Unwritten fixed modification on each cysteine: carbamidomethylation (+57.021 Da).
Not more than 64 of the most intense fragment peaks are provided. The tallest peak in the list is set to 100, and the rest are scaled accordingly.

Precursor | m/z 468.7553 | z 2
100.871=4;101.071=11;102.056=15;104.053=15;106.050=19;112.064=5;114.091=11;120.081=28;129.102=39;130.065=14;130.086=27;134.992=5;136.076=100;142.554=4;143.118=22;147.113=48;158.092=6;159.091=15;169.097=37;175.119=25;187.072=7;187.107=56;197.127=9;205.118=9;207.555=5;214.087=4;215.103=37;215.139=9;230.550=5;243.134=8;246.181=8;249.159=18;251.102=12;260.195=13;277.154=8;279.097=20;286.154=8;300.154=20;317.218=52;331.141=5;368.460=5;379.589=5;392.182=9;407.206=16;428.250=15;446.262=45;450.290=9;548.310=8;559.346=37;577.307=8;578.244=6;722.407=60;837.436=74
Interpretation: VDYLEGLK
Match probability: 0.99
Competing matches: none found
Modified residues: none
Explained intensity: 69%
Cleavages seen: 7 of 7
Measured neutral mass: 935.496 Da
Stretches of unproven order: none
Annotation: 102.06 is immonium E, 129.10 is y1-H2O, 130.09 is y1-NH3, 136.08 is immonium Y, 147.11 is y1, 187.07 is int. EG, 187.11 is a2, 215.10 is b2, 215.14 is int. LE-CO, 243.13 is int. LE, 249.16 is int. YL-CO, 251.10 is int. DY-CO, 260.20 is y2, 277.15 is int. YL, 279.10 is int. DY, 300.15 is int. LEG, 317.22 is y3, 392.18 is int. DYL, 428.25 is y4-H2O, 446.26 is y4, 559.35 is y5, 722.41 is y6, 837.44 is y7

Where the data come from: The peptides result from digestion with trypsin. How were the spectra acquired? On Q Exactive HF, using HCD.